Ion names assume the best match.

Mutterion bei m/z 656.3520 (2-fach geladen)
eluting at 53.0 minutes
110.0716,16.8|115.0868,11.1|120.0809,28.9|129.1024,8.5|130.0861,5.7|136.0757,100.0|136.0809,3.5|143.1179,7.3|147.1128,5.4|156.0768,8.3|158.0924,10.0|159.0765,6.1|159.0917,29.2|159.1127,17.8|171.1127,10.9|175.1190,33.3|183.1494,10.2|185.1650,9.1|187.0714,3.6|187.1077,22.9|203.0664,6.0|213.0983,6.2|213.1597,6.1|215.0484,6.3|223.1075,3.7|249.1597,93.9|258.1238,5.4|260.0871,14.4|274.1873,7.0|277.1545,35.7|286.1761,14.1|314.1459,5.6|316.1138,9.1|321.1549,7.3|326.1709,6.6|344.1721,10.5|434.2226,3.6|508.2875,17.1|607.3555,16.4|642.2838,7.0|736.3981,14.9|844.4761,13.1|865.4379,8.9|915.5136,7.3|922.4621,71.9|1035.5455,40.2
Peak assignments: 175.1190 [y1 +R]; 508.2875 [y4 +GIY]; 607.3555 [y5 +V]; 736.3981 [y6 +E]; 865.4379 [y7 +E]; 922.4621 [y8 +G]; 1035.5455 [y9 +I]; 277.1545 [b2 +LY]; 158.0924 [y1-NH3]; 321.1549 [y2-NH3]; 249.1597 [a2]; 143.1179 [int. IG-CO]; 159.0765 [int. GE-CO]; 171.1127 [int. IG]; 187.0714 [int. GE]; 316.1138 [int. GEE]; 136.0757 [immonium Y]
Rank 1: LYIGEEVGIYR
P(correct): 99%
Precursor mass error: +1.8 ppm; Explained intensity: 62%; Species: Synechococcus elongatus; Precursor neutral mass: 1310.689 Da

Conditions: Material from Synechococcus elongatus PCC 7942 = FACHB-805 was analysed. Isolated thylakoid membranes digested in-solution with trypsin (Rapigest, ammonium bicarbonate), C18 StageTip desalting; nanoLC-MS/MS on a Q Exactive in data-dependent top-10 mode; label-free quantification in Progenesis QI. Recorded for this sample: strain: PCC 7942; material: isolated thylakoid membranes; genotype: wild type; medium: BG11; treatment: growth light (40 µmol photons m-2 s-1); time: 14 days. Digestion of the proteins employed trypsin. Acquisition instrument: Q Exactive.